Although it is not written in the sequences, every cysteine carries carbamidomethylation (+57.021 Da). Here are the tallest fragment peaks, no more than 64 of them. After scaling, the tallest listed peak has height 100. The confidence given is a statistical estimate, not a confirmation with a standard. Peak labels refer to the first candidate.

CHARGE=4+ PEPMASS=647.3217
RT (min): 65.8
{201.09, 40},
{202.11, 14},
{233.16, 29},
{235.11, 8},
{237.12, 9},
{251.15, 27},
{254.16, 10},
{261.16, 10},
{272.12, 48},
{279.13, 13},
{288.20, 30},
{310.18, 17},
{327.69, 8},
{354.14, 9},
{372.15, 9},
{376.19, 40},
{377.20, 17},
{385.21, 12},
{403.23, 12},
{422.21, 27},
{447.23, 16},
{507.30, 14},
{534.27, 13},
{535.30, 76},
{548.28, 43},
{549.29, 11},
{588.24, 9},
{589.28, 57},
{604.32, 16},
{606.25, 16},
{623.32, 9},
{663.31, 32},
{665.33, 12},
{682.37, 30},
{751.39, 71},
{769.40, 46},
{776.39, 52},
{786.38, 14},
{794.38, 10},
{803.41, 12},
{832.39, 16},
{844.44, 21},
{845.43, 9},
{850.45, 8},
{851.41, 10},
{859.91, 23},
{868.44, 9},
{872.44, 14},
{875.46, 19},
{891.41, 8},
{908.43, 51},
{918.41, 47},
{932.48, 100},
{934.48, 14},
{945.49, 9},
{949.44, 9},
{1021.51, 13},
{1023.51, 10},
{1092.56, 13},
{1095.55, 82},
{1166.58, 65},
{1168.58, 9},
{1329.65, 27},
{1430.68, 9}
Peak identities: internal LF-CO at 233.16, internal FS at 235.11, b2 at 251.15, internal LF at 261.16, y2 at 310.18, internal DTH at 354.14, b7++ at 385.21, b4 at 422.21, y3 at 447.23, a5 at 507.30, b5 at 535.30, y4 at 548.28, y5 at 663.31, y11++ at 665.33, b6 at 682.37, b7-H2O at 751.39, b7 at 769.40, y6 at 776.39, b8-H2O at 850.45, y16++ at 859.91, y7 at 875.46, y8 at 932.48, y9 at 1095.55, y10 at 1166.58, y22++ at 1168.58, y11 at 1329.65, y12 at 1430.68
Peptide: LHGNLFSVGSGSTYAYGVLDTHYK [0.99]
Chemical formula: C118H172N30O36; Calculated mass: 2585.2551 Da; Precursor error: +1.0 ppm; Intensity explained: 57%; Precursor neutral mass: 2585.258 Da; Order not fixed by the main ion series: L1-H2, G3-N4, G9-S12, Y23-K24
Likely also present: AEAINM(ox)LMDLR, charge 2, m/z 646.82; its peaks: b2 at 201.09, b3 at 272.12, y2 at 288.20, y3 at 403.23, y4 at 534.27, y6 at 794.38, y7 at 908.43, y8 at 1021.51, y9 at 1092.56

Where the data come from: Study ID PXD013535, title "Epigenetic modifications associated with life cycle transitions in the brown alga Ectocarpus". The sample originates from Ectocarpus siliculosus. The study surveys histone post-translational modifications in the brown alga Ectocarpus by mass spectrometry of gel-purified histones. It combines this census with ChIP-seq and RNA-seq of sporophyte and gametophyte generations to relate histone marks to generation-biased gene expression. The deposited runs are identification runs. Conditions of this sample: strain: Ec32; material: histones from isolated nuclei; extract: acid-extracted histones, SDS-PAGE gel band, protease digest. The protease here was trypsin. Fragmentation: HCD; instrument: Q Exactive HF-X.